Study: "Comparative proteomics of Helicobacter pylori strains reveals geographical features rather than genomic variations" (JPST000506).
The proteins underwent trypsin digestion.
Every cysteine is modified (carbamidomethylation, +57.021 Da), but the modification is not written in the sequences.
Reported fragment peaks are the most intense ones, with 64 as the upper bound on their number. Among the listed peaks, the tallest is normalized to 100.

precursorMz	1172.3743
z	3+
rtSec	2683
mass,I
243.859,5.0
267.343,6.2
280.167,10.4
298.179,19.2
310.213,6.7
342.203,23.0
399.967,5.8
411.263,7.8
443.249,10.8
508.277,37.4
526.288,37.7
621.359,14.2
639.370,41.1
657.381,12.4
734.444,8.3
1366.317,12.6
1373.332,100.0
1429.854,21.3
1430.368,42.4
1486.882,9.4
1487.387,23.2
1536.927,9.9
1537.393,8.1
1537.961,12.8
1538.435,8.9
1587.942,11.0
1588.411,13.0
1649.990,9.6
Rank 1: DILTTLLPLVVLFLIFYFLIVRPQRQQQK (about even)
Measured neutral mass: 3514.101 Da
Labelled peaks: 310.213 is internal-PLV, 342.203 is b3, 443.249 is b4, 526.288 is b5-H2O, 639.370 is b6-H2O, 657.381 is b6, 1373.332 is y22 2+, 1429.854 is y23 2+, 1536.927 is y25 2+